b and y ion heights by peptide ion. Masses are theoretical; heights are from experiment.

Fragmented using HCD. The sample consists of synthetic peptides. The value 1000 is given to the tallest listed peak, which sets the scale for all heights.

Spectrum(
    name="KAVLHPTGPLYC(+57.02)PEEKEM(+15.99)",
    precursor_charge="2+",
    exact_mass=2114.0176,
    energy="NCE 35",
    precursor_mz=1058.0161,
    mzs=[166.053,200.139,295.096,299.208,412.292,423.191,507.808,549.351,552.233,589.340,646.404,669.355,747.451,778.329,782.403,783.844,804.473,846.924,852.374,908.916,910.972,938.359,975.493,1014.609,1101.423,1177.673,1337.703,1368.581,1566.682],
    intensities=[50,30,60,110,210,240,30,1000,110,30,20,60,40,250,20,20,70,40,20,20,30,80,80,70,40,100,100,20,20],
    label=["y1","b2","y2","b3","b4","y3","b10++","b5","y4","b11++","b6","b12++","b7","y6","b14++","y13++","b8","b15++","y14++","y15++","b16++","y7","b17++","b10","y8","b11","b12","y11","y13"]
)

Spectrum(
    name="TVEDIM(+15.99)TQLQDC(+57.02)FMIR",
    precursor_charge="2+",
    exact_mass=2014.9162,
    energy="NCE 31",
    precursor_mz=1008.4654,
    mzs=[175.119,201.123,419.243,445.193,566.312,726.343,841.370,969.428,1082.512,1210.571,1311.618,1458.654],
    intensities=[400,640,160,620,120,490,620,870,950,490,1000,470],
    label=["y1","b2","y3","b4","y4","y5","y6","y7","y8","y9","y10","y11"]
)

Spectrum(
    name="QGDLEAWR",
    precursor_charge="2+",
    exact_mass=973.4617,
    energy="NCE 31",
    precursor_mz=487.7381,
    mzs=[175.119,186.087,301.114,337.685,361.198,432.235,561.278,674.362,789.389,846.410],
    intensities=[280,40,60,20,280,1000,890,290,260,260],
    label=["y1","b2","b3","y5++","y2","y3","y4","y5","y6","y7"]
)